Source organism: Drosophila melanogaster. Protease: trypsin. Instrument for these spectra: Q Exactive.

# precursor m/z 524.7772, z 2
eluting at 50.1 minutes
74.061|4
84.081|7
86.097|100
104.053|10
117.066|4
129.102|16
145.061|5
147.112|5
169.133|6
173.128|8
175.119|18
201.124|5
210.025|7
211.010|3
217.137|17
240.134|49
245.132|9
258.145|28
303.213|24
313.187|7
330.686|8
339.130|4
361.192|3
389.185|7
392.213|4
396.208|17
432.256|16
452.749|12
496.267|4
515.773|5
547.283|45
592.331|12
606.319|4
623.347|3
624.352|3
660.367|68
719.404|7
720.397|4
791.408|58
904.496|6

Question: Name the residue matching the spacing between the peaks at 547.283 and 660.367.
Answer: Observed 113.084, residue mass 113.084, matched to leucine or isoleucine (L/I).

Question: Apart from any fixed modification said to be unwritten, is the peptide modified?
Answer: Nope.

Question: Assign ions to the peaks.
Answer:
* 175.119 = y(1) +R
* 303.213 = y(2) +K
* 432.256 = y(3) +E
* 547.283 = y(4) +D
* 660.367 = y(5) +I
* 330.686 = y(5)++
* 791.408 = y(6) +M
* 396.208 = y(6)++
* 904.496 = y(7) +L
* 452.749 = y(7)++
* 496.267 = y(8)++ +S
* 145.061 = b(2) +GS
* 258.145 = b(3) +L
* 389.185 = b(4) +M
* 240.134 = b(3)-H2O
* 117.066 = a(2)
* 361.192 = a(4)
* 515.773 = p-H2O++
* 173.128 = internal SL-CO
* 201.124 = internal SL
* 217.137 = internal LM-CO
* 245.132 = internal LM
* 84.081 = imm. K-NH3
* 86.097 = imm. L/I
* 104.053 = imm. M

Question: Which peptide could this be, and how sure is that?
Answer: GSLMIDEKR
Confidence: near certain

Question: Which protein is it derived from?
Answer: Myosin heavy chain, non-muscle (zip, Q99323), residues 1808 to 1816 (other genes whose proteins hold it: 1).

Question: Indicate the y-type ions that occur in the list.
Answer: y1, y2, y3, y4, y5, y6, y7 and y8.